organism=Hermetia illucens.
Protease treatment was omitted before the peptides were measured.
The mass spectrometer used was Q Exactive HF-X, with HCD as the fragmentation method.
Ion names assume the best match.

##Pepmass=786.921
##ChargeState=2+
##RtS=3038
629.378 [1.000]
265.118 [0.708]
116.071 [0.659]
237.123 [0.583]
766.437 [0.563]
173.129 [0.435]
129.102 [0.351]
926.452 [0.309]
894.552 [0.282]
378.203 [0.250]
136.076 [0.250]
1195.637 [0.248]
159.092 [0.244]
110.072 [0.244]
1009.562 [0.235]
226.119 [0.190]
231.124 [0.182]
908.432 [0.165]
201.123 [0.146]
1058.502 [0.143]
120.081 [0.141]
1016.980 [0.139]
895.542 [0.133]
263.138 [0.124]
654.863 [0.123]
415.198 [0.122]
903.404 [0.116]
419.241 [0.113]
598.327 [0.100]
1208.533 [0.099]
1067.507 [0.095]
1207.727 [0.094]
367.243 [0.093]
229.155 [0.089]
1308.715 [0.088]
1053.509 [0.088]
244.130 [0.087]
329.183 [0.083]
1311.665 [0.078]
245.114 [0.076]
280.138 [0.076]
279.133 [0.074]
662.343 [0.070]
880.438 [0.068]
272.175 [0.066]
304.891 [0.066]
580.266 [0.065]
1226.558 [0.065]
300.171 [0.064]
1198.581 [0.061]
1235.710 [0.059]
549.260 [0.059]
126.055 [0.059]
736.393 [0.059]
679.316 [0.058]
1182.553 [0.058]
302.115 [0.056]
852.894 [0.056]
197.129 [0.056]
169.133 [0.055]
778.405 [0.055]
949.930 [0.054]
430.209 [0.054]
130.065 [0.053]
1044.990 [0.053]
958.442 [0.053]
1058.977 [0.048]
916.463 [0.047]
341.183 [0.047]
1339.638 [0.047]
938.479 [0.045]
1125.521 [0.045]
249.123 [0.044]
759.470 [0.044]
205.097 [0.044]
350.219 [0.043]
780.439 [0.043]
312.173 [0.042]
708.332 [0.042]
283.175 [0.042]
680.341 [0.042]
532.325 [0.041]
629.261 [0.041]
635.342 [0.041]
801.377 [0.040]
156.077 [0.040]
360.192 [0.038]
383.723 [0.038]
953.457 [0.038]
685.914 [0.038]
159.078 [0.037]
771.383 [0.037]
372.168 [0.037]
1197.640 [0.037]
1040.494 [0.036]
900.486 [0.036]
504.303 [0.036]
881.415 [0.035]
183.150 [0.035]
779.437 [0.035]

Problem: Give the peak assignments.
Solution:
y5: 629.378
b2: 265.118
a2: 237.123
y6: 766.437
b7-H2O: 926.452
b3: 378.203
Imm-Y: 136.076
y9: 1195.637
Imm-W: 159.092
Imm-H: 110.072
y8: 1009.562
Imm-F: 120.081
y2: 263.138
y10²⁺: 654.863
internal LWD: 415.198
y3: 419.241
y9²⁺: 598.327
internal PIR: 367.243
y10: 1308.715
internal DK: 244.130
internal LW-CO: 272.175
internal LW: 300.171
y11²⁺: 736.393
b5: 679.316
internal WD: 302.115
precursor-NH3²⁺: 778.405
internal WDK: 430.209
y4: 532.325
b3-H2O: 360.192
y6²⁺: 383.723
internal HPIR: 504.303

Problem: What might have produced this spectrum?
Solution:
#1 TYLWDKHPIRPF (99%)

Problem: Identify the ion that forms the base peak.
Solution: Identity of m/z 629.378: y5 - the last 5 residues (PIRPF), charge 1+.

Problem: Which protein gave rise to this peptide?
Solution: Myofilin (HERILL_LOCUS15006, A0A7R8V4S6), residues 330 to 341.

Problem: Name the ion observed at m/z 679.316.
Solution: mz=679.316; ion=b5; description=the first 5 residues (TYLWD), charge 1+

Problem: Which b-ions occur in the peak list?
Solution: b2, b3 and b5.